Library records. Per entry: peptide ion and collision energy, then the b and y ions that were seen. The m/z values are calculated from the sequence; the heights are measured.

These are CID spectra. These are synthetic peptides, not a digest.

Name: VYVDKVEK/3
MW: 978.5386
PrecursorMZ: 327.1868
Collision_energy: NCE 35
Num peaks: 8
147.1128 1 y1
252.1630 3 y4²⁺
263.1390 16 b2
309.6765 3 y5²⁺
359.2107 100 y6²⁺
440.7424 52 y7²⁺
503.3188 1 y4
618.3457 2 y5

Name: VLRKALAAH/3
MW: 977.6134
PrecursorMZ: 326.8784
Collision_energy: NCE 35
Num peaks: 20
156.0768 25 y1
185.1341 15 b3²⁺
206.1212 5 y4²⁺
213.1598 5 b2
227.1139 5 y2
241.6397 4 y5²⁺
249.1815 13 b4²⁺
284.7001 37 b5²⁺
298.1510 29 y3
305.6872 5 y6²⁺
341.2421 10 b6²⁺
369.2609 2 b3
376.7607 6 b7²⁺
383.7378 35 y7²⁺
411.2350 23 y4
412.2793 19 b8²⁺
440.2798 100 y8²⁺
482.2722 7 y5
497.3558 16 b4
568.3929 5 b5

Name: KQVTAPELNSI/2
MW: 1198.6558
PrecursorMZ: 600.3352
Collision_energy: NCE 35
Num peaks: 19
219.1339 8 y2
333.1768 6 y3
356.2292 16 b3
434.2504 2 b8²⁺
446.2609 4 y4
457.2769 17 b4
491.2718 8 b9²⁺
528.3140 100 b5
534.7878 76 b10²⁺
575.3035 1 y5
625.3668 2 b6
672.3563 91 y6
743.3934 17 y7
754.4094 14 b7
844.4411 17 y8
867.4935 23 b8
943.5095 3 y9
981.5364 22 b9
1068.5684 3 b10

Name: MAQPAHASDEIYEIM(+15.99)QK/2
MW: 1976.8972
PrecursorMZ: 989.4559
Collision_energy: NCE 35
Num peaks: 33
331.1435 3 b3
422.2068 10 y3
499.2333 3 b5
535.2908 8 y4
636.2922 14 b6
664.3334 7 y5
707.3293 15 b7
722.3141 3 b13²⁺
740.3428 13 y12²⁺
775.8614 2 y13²⁺
778.8561 3 b14²⁺
794.3614 4 b8
824.3878 100 y14²⁺
827.3968 19 y6
852.3738 2 b15²⁺
888.4171 4 y15²⁺
909.3883 18 b9
916.4031 4 b16²⁺
923.9356 4 y16²⁺
940.4808 8 y7
1038.4309 8 b10
1069.5234 22 y8
1151.5150 23 b11
1184.5504 7 y9
1271.5824 34 y10
1314.5784 13 b12
1342.6195 34 y11
1443.6208 22 b13
1479.6785 19 y12
1550.7156 3 y13
1556.7050 25 b14
1647.7683 21 y14
1703.7404 6 b15

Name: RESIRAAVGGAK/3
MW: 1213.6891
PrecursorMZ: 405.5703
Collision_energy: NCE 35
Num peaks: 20
147.1128 10 y1
218.1499 2 y2
275.1714 2 y3
286.1510 3 b2
321.6877 12 b5²⁺
332.1928 6 y4
357.2063 5 b6²⁺
373.1830 5 b3
392.7249 3 b7²⁺
421.7640 2 y9²⁺
431.2613 4 y5
442.2591 4 b8²⁺
465.2800 12 y10²⁺
470.7698 12 b9²⁺
486.2671 7 b4
499.2805 39 b10²⁺
502.2984 8 y6
529.8013 13 y11²⁺
534.7991 100 b11²⁺
573.3355 6 y7

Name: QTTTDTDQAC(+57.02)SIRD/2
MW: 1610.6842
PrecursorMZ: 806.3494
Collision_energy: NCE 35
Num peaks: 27
290.1459 44 y2
403.2299 13 y3
425.1978 4 y7²⁺
432.2089 4 b4
490.2620 72 y4
533.2351 2 y9²⁺
547.2358 9 b5
590.7486 4 y10²⁺
641.2724 7 y11²⁺
648.2835 9 b6
650.2927 65 y5
691.7963 22 y12²⁺
721.3298 46 y6
739.8306 57 b13²⁺
742.3201 24 y13²⁺
763.3104 100 b7
849.3883 30 y7
891.3690 4 b8
962.4061 11 b9
964.4153 30 y8
1065.4629 33 y9
1122.4368 7 b10
1180.4899 24 y10
1209.4689 2 b11
1281.5376 11 y11
1322.5529 13 b12
1382.5852 15 y12

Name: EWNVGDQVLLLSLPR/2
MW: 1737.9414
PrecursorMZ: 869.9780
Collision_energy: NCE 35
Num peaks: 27
272.1717 25 y2
316.1292 7 b2
385.2558 32 y3
430.1721 10 b3
472.2878 95 y4
529.2405 12 b4
585.3719 88 y5
586.2620 18 b5
655.3956 3 y12²⁺
698.4559 54 y6
701.2889 4 b6
712.4170 11 y13²⁺
805.4567 2 y14²⁺
811.5400 52 y7
829.3475 4 b7
910.6084 42 y8
928.4159 11 b8
1038.6670 13 y9
1041.5000 19 b9
1153.6940 14 y10
1154.5841 45 b10
1210.7155 100 y11
1267.6681 61 b11
1309.7838 17 y12
1354.7002 33 b12
1423.8268 13 y13
1467.7842 14 b13

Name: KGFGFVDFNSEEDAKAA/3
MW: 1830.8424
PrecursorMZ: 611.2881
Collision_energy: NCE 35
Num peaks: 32
289.1870 7 y3
360.2242 7 y4
367.1718 3 y7²⁺
410.6878 7 y8²⁺
449.7265 3 b8²⁺
467.7093 3 y9²⁺
475.2511 19 y5
506.7480 10 b9²⁺
537.2820 6 b5
541.2435 14 y10²⁺
550.2640 18 b10²⁺
604.2937 28 y6
636.3504 10 b6
648.2911 3 y12²⁺
679.3066 24 b12²⁺
733.3363 16 y7
736.8201 13 b13²⁺
750.3361 5 y14²⁺
751.3774 17 b7
772.3386 27 b14²⁺
820.3683 10 y8
823.8703 3 y15²⁺
836.3861 98 b15²⁺
852.3810 100 y16²⁺
871.9047 88 b16²⁺
898.4457 7 b8
934.4113 3 y9
1012.4887 11 b9
1081.4796 2 y10
1099.5208 3 b10
1228.5634 1 b11
1543.6699 3 b14

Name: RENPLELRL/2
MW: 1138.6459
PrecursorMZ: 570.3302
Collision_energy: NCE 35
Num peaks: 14
286.1510 4 b2
288.2030 26 y2
370.1903 2 b6²⁺
400.1939 9 b3
401.2871 85 y3
492.2797 4 y8²⁺
504.7829 55 b8²⁺
530.3297 4 y4
610.3307 13 b5
739.3734 100 b6
740.4665 40 y6
852.4574 11 b7
854.5094 13 y7
983.5520 6 y8

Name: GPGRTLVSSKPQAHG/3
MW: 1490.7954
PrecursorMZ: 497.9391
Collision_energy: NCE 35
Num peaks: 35
206.6006 1 y4²⁺
213.0982 12 y2
235.1295 2 b5²⁺
255.1270 9 y5²⁺
284.1353 13 y3
291.6715 5 b6²⁺
319.1745 8 y6²⁺
341.2057 11 b7²⁺
362.6905 10 y7²⁺
368.2041 13 b4
384.7218 4 b8²⁺
406.2065 31 y8²⁺
412.1939 4 y4
428.2378 4 b9²⁺
455.7407 13 y9²⁺
469.2518 11 b5
492.2853 92 b10²⁺
509.2467 100 y5
512.2827 3 y10²⁺
540.8116 5 b11²⁺
562.8066 5 y11²⁺
582.3358 19 b6
604.8409 4 b12²⁺
637.3416 12 y6
640.3595 54 b13²⁺
640.8571 12 y12²⁺
669.3679 15 y13²⁺
681.4042 70 b7
708.8890 8 b14²⁺
717.8942 2 y14²⁺
724.3737 16 y7
768.4363 19 b8
811.4057 29 y8
855.4683 33 b9
983.5632 3 b10

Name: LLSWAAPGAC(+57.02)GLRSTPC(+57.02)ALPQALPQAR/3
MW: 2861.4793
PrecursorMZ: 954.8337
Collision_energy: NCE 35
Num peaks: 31
440.7536 3 y8²⁺
471.2674 5 y4
571.3239 2 b5
584.3515 1 y5
642.3610 5 b6
655.3886 1 y6
661.3559 5 y12²⁺
771.3983 3 b15²⁺
833.4463 3 y15²⁺
867.4723 1 b9
880.4999 31 y8
889.9883 2 y16²⁺
899.9400 1 b17²⁺
918.4991 2 y17²⁺
935.4586 3 b18²⁺
992.0006 4 b19²⁺
993.5840 6 y9
998.5144 4 y18²⁺
1027.5029 1 b10
1034.0330 3 y19²⁺
1062.5437 5 y20²⁺
1064.6211 1 y10
1111.0701 100 y21²⁺
1140.0748 3 b22²⁺
1146.5886 35 y22²⁺
1182.1072 22 y23²⁺
1196.6168 6 b23²⁺
1197.6085 6 b12
1275.1469 3 y24²⁺
1321.7045 5 y12
1541.7893 2 b15

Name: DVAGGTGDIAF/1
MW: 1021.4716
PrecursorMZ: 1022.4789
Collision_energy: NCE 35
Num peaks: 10
501.2303 11 b6
522.2559 3 y5
558.2518 6 b7
623.3035 6 y6
673.2787 26 b8
680.3250 8 y7
737.3464 35 y8
786.3629 85 b9
808.3835 34 y9
857.4000 100 b10

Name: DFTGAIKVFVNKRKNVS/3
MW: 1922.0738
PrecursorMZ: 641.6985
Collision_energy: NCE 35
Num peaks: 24
263.1026 5 b2
302.1823 1 y5²⁺
364.1503 3 b3
447.2562 2 y4
492.2089 3 b5
546.3196 2 y9²⁺
595.8538 4 y10²⁺
596.8217 5 b11²⁺
603.3573 15 y5
605.2930 3 b6
659.9013 14 y11²⁺
660.8691 3 b12²⁺
716.4434 20 y12²⁺
731.4523 2 y6
751.9619 12 y13²⁺
780.4727 73 y14²⁺
802.9672 3 b14²⁺
830.9965 100 y15²⁺
832.4564 31 b8
845.4952 3 y7
859.9886 1 b15²⁺
909.5229 3 b16²⁺
944.5636 1 y8
1091.6320 2 y9

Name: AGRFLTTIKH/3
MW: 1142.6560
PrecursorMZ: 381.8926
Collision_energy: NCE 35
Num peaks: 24
129.0659 35 b2
156.0768 73 y1
199.1315 6 y3²⁺
216.6213 2 b4²⁺
249.6554 39 y4²⁺
273.1634 18 b5²⁺
284.1717 16 y2
285.1670 10 b3
300.1792 63 y5²⁺
323.6872 31 b6²⁺
356.7213 20 y6²⁺
374.2110 2 b7²⁺
397.2558 25 y3
430.2554 2 y7²⁺
432.2354 10 b4
494.8005 10 b9²⁺
498.3035 100 y4
508.3060 8 y8²⁺
536.8167 16 y9²⁺
545.3195 51 b5
599.3511 41 y5
646.3671 18 b6
747.4148 8 b7
860.4988 18 b8